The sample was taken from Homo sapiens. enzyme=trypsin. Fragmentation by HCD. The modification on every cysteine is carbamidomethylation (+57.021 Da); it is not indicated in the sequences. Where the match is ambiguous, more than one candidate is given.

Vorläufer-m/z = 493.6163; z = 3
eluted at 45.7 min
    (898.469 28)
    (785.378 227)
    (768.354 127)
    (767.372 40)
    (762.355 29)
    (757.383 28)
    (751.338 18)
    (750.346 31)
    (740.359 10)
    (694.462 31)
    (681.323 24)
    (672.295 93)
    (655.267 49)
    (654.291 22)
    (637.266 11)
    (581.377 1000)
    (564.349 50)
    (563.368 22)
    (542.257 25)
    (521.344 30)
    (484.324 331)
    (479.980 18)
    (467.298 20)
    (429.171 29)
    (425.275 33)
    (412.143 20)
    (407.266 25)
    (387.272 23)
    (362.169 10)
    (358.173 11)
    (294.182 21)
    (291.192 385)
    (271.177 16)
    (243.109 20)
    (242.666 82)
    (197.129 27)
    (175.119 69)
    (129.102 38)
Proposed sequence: DKNQGELIPPVLR (very strong)
PTMs: none
Formula: C65H111N19O20
Monoisotopic mass: 1477.8253 Da
Mass error: +1.2 ppm
Bonds covered: 7 of 12
From protein: Rho GTPase-activating protein 8 (ARHGAP8, P85298)
Location: 233-245
Protein's organism: Homo sapiens
Peak annotations:
    (898.469 28) "b8+"
    (785.378 227) "b7+"
    (768.354 127) "b7-NH3+"
    (767.372 40) "b7-H2O+"
    (762.355 29) "?"
    (757.383 28) "a7+"
    (751.338 18) "?"
    (750.346 31) "?"
    (740.359 10) "?"
    (694.462 31) "y6+"
    (681.323 24) "?"
    (672.295 93) "b6+"
    (655.267 49) "b6-NH3+"
    (654.291 22) "b6-H2O+"
    (637.266 11) "?"
    (581.377 1000) "y5+"
    (564.349 50) "y5-NH3+"
    (563.368 22) "?"
    (542.257 25) "?"
    (521.344 30) "?"
    (484.324 331) "y4+"
    (479.980 18) "?"
    (467.298 20) "y4-NH3+"
    (429.171 29) "internal-NQGE"
    (425.275 33) "?"
    (412.143 20) "?"
    (407.266 25) "internal-IPPV"
    (387.272 23) "y3+"
    (362.169 10) "?"
    (358.173 11) "b3+"
    (294.182 21) "internal-PPV"
    (291.192 385) "y5++"
    (271.177 16) "y2-NH3+"
    (243.109 20) "internal-NQ"
    (242.666 82) "y4++"
    (197.129 27) "internal-PV"
    (175.119 69) "y1+"
    (129.102 38) "?"